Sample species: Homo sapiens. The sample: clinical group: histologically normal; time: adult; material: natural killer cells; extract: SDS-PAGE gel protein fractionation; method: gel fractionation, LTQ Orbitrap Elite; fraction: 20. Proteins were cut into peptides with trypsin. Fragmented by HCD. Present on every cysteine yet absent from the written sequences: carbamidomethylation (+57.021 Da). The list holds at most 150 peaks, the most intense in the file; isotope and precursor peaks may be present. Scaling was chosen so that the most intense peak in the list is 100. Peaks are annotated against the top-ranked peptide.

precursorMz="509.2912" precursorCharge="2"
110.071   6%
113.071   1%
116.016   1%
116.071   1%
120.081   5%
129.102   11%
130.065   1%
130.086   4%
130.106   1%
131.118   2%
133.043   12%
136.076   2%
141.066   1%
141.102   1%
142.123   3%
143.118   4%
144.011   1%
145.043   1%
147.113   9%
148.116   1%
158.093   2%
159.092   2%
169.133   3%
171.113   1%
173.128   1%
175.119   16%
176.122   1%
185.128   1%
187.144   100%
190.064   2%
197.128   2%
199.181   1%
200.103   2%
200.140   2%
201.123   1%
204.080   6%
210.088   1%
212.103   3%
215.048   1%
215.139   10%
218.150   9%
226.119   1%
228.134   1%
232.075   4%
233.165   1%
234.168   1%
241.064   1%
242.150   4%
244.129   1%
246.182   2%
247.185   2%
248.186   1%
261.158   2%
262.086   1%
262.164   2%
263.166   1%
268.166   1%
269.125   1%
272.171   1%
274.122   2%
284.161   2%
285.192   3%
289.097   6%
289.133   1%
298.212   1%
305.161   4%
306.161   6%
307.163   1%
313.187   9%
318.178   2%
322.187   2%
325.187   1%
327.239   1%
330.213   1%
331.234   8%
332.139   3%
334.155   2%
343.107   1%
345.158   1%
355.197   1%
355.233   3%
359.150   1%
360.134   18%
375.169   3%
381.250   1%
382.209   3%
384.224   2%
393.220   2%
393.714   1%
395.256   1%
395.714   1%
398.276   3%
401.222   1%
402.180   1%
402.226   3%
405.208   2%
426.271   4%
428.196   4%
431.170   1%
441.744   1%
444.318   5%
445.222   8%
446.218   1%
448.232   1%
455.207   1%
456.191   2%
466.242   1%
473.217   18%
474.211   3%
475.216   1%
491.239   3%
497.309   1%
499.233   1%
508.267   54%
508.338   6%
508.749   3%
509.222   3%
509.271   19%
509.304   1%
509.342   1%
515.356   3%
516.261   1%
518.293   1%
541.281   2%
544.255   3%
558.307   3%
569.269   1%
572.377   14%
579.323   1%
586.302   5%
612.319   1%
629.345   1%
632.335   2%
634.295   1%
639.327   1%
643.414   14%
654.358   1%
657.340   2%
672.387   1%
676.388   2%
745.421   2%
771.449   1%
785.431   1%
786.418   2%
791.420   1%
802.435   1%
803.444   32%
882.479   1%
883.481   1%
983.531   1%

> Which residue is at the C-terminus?
The residue is lysine (K).

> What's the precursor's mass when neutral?
1016.568 Da. Working: subtract the proton mass 1.00728 from the m/z, then multiply by 2.

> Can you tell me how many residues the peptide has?
Residues: 10.

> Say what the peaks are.
- y_1, 147.11
- y_2, 218.15
- y_3, 331.23
- y_4, 444.32
- y_5, 515.36
- y_6, 572.38
- y_7, 643.41
- y_8, 803.44
- y_8 2+, 402.23
- b_2, 215.14
- b_3, 375.17
- y_1-H2O, 129.10
- y_1-NH3, 130.09
- y_2-H2O, 200.14
- y_2-NH3, 201.12
- y_8-NH3, 786.42
- y_8-NH3 2+, 393.71
- b_2-H2O, 197.13
- b_4-H2O, 428.20
- a_2, 187.14
- internal AL, 185.13
- internal AGA, 200.10
- internal CA-CO, 204.08
- internal CA, 232.08
- internal GAL, 242.15
- internal IC, 274.12
- internal CAG, 289.10
- internal ALI, 298.21
- internal AGAL, 313.19
- internal ICA, 345.16
- internal GALI, 355.23
- internal CAGA, 360.13
- internal ICAG, 402.18
- immonium C(cam), 133.04
- y_1-H2O isotope, 130.11
- y_1 isotope, 148.12

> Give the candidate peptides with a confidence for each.
TICAGALIAK - 99%

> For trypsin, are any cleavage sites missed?
None were missed.

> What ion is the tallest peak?
The peak at m/z 187.144 is the ion a_2, which here means the first 2 residues (TI), charge 1+, minus CO.

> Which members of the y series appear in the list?
y1, y2, y3, y4, y5, y6, y7 and y8.

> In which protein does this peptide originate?
Granzyme A (GZMA, P12544), residues 52 to 61.